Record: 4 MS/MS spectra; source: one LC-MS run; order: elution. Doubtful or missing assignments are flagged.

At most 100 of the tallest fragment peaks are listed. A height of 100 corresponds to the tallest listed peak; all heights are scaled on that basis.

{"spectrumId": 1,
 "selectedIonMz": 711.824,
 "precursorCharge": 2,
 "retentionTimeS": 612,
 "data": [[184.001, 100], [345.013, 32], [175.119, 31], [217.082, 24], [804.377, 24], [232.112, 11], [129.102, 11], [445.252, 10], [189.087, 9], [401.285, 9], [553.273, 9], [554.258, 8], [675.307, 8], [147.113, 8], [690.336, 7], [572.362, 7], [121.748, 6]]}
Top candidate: SESASRNHYGSAR at M+1, probability 0.50; or SESASRN[+0.9840]HYGSAR, probability 0.35; or another sequence or form, probability 0.15
Fragment matches (top candidate): 175.119 y(1); 189.087 a(2); 217.082 b(2); 553.273 y(5); 690.336 y(6); 804.377 y(7)

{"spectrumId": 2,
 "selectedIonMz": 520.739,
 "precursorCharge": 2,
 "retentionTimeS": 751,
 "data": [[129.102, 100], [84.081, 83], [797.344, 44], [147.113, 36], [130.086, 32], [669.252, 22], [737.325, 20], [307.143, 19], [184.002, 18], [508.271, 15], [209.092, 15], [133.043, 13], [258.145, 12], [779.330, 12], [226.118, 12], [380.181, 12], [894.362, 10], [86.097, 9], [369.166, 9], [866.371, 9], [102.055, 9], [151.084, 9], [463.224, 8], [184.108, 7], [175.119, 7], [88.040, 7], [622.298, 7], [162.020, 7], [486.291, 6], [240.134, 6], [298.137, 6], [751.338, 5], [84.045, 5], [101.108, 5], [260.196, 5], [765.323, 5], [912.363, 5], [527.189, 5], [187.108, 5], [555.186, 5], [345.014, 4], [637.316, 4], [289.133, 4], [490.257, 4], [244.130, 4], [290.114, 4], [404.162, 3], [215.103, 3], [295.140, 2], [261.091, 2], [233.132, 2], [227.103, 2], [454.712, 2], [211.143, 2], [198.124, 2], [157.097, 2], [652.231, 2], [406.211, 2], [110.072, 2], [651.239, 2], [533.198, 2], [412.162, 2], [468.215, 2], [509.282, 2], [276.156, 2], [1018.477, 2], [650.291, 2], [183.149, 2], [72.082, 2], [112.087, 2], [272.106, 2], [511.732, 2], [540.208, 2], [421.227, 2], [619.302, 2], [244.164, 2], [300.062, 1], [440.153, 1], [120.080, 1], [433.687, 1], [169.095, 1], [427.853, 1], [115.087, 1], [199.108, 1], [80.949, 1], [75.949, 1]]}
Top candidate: DKC[+57.0215]EPLEK + a sodium ion in place of a proton (+21.982 Da) (site open), probability 0.90
Fragment matches: 84.045 imm. E-18; 84.081 imm. K-17; 86.097 imm. L/I; 88.040 a(1); 101.108 imm. K; 102.055 imm. E; 129.102 y(1)-18; 130.086 y(1)-17; 133.043 imm. C(cam); 147.113 y(1); 226.118 b(2)-18; 227.103 b(2)-17; 244.130 b(2); 258.145 y(2)-18; 276.156 y(2); 404.162 b(3); 454.712 y(7)-17^2; 463.224 y(7)^2; 486.291 y(4); 511.732 precursor-18^2; 527.189 a(4); 555.186 b(4); 619.302 y(5)-18; 637.316 y(5); 652.231 b(5); 737.325 a(6); 765.323 b(6); 779.330 y(6)-18; 797.344 y(6); 866.371 a(7); 894.362 b(7)

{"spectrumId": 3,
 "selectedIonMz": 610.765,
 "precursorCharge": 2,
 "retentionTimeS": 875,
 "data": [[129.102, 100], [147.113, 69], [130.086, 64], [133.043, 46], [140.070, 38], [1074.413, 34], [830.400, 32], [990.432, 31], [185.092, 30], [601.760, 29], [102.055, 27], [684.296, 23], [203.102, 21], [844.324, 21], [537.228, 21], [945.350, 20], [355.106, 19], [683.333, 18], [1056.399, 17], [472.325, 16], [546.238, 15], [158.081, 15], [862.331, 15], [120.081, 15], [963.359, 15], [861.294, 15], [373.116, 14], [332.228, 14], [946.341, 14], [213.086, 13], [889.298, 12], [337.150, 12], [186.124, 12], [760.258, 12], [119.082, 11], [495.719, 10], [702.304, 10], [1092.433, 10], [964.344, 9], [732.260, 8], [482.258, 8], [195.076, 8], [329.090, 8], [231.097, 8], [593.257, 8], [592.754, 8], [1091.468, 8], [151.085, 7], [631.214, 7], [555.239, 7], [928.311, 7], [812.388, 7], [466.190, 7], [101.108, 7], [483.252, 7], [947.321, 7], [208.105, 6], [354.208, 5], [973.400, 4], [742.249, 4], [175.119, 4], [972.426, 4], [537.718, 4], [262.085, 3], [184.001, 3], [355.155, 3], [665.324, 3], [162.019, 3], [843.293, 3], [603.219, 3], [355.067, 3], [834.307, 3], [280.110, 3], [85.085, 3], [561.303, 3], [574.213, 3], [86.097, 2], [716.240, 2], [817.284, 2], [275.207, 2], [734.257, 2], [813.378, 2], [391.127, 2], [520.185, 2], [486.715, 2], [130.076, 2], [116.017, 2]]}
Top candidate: ETC[+57.0215]FAEEGKK with a sodium ion in place of a proton (+21.982 Da); the site is not settled, probability 0.90
Fragment matches: 101.108 imm. K; 102.055 a(1); 120.081 imm. F; 129.102 y(1)-18; 130.086 y(1)-17; 133.043 imm. C(cam); 147.113 y(1); 186.124 int GK; 203.102 a(2); 213.086 b(2)-18; 231.097 b(2); 262.085 int TC[+57.0215]; 275.207 y(2); 332.228 y(3); 337.150 int E[+21.9819]GK; 373.116 b(3)-18; 391.127 b(3); 466.190 int EE[+21.9819]GK; 483.252 y(4); 486.715 y(8)-18^2; 495.719 y(8)^2; 520.185 b(4)-18; 546.238 y(9)^2; 601.760 precursor-18^2; 665.324 y(6)-18; 683.333 y(6); 812.388 y(7)-18; 813.378 y(7)-17; 830.400 y(7); 889.298 b(7); 928.311 b(8)-18; 972.426 y(8)-18; 973.400 y(8)-17; 990.432 y(8); 1056.399 b(9)-18; 1074.413 b(9); 1091.468 y(9)

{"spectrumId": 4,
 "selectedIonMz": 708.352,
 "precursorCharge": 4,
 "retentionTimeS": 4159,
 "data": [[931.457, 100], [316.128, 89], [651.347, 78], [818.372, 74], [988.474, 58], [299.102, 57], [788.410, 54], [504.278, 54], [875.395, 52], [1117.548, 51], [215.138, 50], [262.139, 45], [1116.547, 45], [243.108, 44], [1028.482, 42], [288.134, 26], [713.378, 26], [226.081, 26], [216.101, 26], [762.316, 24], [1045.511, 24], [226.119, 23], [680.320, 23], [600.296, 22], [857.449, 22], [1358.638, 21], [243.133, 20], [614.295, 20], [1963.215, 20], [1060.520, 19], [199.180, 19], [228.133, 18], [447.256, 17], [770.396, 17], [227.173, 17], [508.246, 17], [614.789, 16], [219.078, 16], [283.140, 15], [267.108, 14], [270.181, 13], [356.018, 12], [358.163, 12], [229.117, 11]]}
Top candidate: SMGGKEDLIWELLNQAQEHFGK[+57.0215]DK, probability 0.75; or another sequence or form, probability 0.25
Fragment matches: 199.180 int LI-28; 215.138 int EL-28; 219.078 b(2); 227.173 int LI; 228.133 int LN; 229.117 int DL; 243.108 int NQ; 243.133 int EL; 262.139 y(2); 267.108 int EH; 288.134 int WE-28; 316.128 int WE; 358.163 int EDL; 447.256 y(3); 504.278 y(4); 614.295 y(10)-17^2; 614.789 b(11)-18^2; 651.347 y(5); 770.396 y(6)-18; 788.410 y(6); 818.372 b(8); 931.457 b(9); 1028.482 y(8)-17; 1045.511 y(8); 1116.547 y(9); 1117.548 b(10); 1358.638 y(11)

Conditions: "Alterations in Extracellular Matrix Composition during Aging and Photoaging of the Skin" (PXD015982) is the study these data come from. The biological source of the sample is Homo sapiens. The study examines how intrinsic aging and photoaging change the proteomic composition of the human dermal extracellular matrix. Skin from six donors in two groups (likely young and aged) was sampled at the hip, the inner arm (sun-protected) and the forearm (sun-exposed). Each sample was split into sequential cellular, soluble ECM and insoluble ECM fractions, which were analysed separately. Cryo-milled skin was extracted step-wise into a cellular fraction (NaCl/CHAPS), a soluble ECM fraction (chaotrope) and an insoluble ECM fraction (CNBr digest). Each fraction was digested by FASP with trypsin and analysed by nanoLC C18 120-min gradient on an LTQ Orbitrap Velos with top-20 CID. Conditions of this sample: material: skin, inner arm (sun-protected); extract: cellular fraction (NaCl/CHAPS). Digest: trypsin. Tandem mass spectra were obtained on LTQ Orbitrap Velos.